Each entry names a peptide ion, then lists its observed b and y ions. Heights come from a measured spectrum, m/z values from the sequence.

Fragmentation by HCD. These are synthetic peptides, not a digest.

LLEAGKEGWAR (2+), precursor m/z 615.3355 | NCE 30
175.119  379 y1
227.175  890 b2
356.218  228 b3
427.255  72 b4
437.730  249 y8++
489.257  213 y4
502.251  751 y9++
558.793  648 y10++
618.299  269 y5
741.414  106 b7
746.394  190 y6
803.416  658 y7
874.453  733 y8
1003.496  999 y9

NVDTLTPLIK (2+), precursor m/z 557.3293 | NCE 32
147.113  91 y1
214.119  306 b2
260.197  71 y2
329.146  62 b3
470.334  529 y4
571.381  171 y5
684.465  105 y6
785.513  193 y7
900.540  999 y8

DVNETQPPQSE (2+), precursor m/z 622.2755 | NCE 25
148.060  37 y1
215.103  27 b2
235.092  116 y2
329.146  52 b3
363.151  8 y3
458.188  99 b4
460.204  40 y4
557.257  999 y5
559.236  68 b5
685.315  16 y6
687.294  102 b6
784.347  11 b7
786.363  21 y7
915.405  7 y8
1009.458  32 b9
1029.448  7 y9

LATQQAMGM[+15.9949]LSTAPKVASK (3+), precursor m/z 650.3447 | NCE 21
147.113  67 y1
185.128  472 b2
234.145  45 y2
286.176  235 b3
414.235  179 b4
542.293  226 b5
574.821  42 y11++
603.332  472 y12++
613.330  289 b6
668.852  573 y13++
704.370  991 y14++
744.371  72 b7
768.400  999 y15++
801.483  64 y8
832.429  383 y16++
882.953  741 y17++
888.515  81 y9
918.471  443 y18++
948.428  63 b9

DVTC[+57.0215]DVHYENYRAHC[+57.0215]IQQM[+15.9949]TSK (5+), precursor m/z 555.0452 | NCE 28
147.113  287 y1
215.103  947 b2
234.145  100 y2
426.218  103 y7++
482.228  117 y4
506.234  248 y8++
560.224  366 b9++
610.282  385 y10++
610.286  385 y5
648.961  270 y15+++
694.648  420 y16+++
721.311  243 b17+++
727.670  372 y17+++
738.345  638 y6
766.013  999 y18+++
819.356  774 y19+++
972.938  178 y15++

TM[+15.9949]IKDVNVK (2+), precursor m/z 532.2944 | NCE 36
147.113  809 y1
246.181  270 y2
249.090  999 b2
351.711  42 y6++
360.224  320 y3
362.174  172 b3
408.253  178 y7++
409.707  50 b7++
459.293  440 y4
481.771  295 y8++
490.269  46 b4
574.320  716 y5
605.296  198 b5
702.414  945 y6
704.365  176 b6
815.499  996 y7
818.408  397 b7
917.476  46 b8

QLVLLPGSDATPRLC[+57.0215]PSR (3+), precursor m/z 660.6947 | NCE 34
175.119  83 y1
242.150  98 b2
341.218  84 b3
359.204  10 y3
443.240  16 y7++
454.302  22 b4
529.282  166 y9++
632.318  16 y5
658.822  50 y12++
707.349  999 y13++
763.891  231 y14++
820.433  253 y15++
869.967  234 y16++
1057.557  10 y9

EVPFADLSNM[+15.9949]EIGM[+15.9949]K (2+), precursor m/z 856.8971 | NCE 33
147.113  231 y1
229.118  314 b2
294.148  208 y2
326.171  84 b3
351.170  999 y3
464.254  438 y4
473.239  50 b4
527.749  22 y9++
544.277  324 b5
593.296  233 y5
740.332  129 y6
742.842  193 y13++
772.388  27 b7
854.375  220 y7
941.407  639 y8
973.463  55 b9
1054.491  231 y9
1169.518  353 y10
1240.555  442 y11
1387.623  118 y12
1484.676  67 y13

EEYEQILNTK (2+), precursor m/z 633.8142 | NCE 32
147.113  326 y1
248.160  432 y2
259.092  560 b2
294.689  15 y5++
358.719  18 y6++
362.203  916 y3
422.156  68 b3
475.287  999 y4
504.772  58 y8++
551.198  35 b4
588.372  746 y5
679.257  22 b5
716.430  683 y6
845.473  514 y7
905.425  17 b7
1008.536  514 y8
1019.468  17 b8
1137.579  39 y9